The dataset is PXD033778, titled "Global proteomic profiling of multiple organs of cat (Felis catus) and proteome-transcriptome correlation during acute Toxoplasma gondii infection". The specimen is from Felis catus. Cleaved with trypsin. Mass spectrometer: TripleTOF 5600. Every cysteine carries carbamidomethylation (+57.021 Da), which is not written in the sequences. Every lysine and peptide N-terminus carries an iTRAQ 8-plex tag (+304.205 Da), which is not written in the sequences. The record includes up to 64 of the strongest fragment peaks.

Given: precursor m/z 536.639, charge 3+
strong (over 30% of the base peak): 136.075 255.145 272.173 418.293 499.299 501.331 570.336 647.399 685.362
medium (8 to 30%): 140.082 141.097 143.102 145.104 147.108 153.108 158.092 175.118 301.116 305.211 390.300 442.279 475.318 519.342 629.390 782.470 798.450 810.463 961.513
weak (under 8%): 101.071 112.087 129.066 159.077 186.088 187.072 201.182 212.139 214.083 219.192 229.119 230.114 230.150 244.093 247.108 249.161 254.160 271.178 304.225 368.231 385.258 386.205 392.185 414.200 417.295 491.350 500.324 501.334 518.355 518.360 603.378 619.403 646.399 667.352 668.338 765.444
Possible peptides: {"ITQYLDAGGIPR": 0.99}
Mods: only the fixed ones
Formula: C65[13C]7H118N19[15N]O21
Share of listed intensity explained: 80%
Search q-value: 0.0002
Species: Felis catus
Precursor neutral mass: 1606.895 Da
Residues the ladder does not order: none
Ion assignments:
175.12,y1
272.17,y2
385.26,y3
442.28,y4
499.30,y5
570.34,y6
685.36,y7
798.45,y8
961.51,y9
418.29,b1
519.34,b2
647.40,b3
810.46,b4
158.09,y1-NH3
254.16,y2-H2O
255.15,y2-NH3
368.23,y3-NH3
667.35,y7-H2O
668.34,y7-NH3
501.33,b2-H2O
629.39,b3-H2O
390.30,a1
491.35,a2
619.40,a3
782.47,a4
129.07,int(AG)
159.08,int(DA-CO)
186.09,int(AGG)
187.07,int(DA)
229.12,int(LD)
230.11,int(TQ)
244.09,int(DAG)
301.12,int(DAGG)
101.07,imm Q
112.09,imm R-NH3
136.08,imm Y
305.21,intact tag